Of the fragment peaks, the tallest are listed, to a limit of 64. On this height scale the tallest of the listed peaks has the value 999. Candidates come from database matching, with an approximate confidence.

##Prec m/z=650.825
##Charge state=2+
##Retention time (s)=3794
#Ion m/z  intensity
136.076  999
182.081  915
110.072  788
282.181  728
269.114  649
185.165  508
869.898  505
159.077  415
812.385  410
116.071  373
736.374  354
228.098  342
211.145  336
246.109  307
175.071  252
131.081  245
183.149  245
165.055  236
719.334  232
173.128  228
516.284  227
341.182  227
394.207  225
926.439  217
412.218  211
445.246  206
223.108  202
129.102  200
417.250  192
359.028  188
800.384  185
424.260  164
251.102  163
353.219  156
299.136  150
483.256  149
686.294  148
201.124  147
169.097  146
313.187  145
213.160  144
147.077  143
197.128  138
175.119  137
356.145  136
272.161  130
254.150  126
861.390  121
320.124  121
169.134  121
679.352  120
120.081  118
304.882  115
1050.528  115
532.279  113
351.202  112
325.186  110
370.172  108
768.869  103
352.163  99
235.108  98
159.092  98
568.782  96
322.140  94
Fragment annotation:
136.076: imm Y
182.081: y1
282.181: internal APL
269.114: y2
159.077: b2
228.098: b3-H2O
246.109: b3
131.081: a2
341.182: b4-H2O
412.218: b5-H2O
445.246: internal PLAY
800.384: y7
251.102: y2-H2O
353.219: internal IAAP
483.256: b6-H2O
356.145: y3
272.161: internal ASI
254.150: internal ASI-H2O
532.279: internal PLAYS
322.140: internal AYS
Interpretation: SASIAAPLAYSSY, 99%
Calculated mass: 1299.6347 Da
Share of listed intensity explained: 42%
Cleavages seen: 6 of 12
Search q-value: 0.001
Observed mass: 1299.635 Da
Stretches of unproven order: S1-A2, I4-A6, P7-Y10

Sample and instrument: Material from Hermetia illucens was analysed. Sample conditions: material: whole larvae; time: fifth-instar larvae, 24 h after challenge; treatment: untreated control; extract: 8 M urea lysate, ultrafiltration filtrate (peptides). Prep note: protease digestion skipped. The peptide ions were fragmented by HCD; the mass spectrometer was Q Exactive HF-X.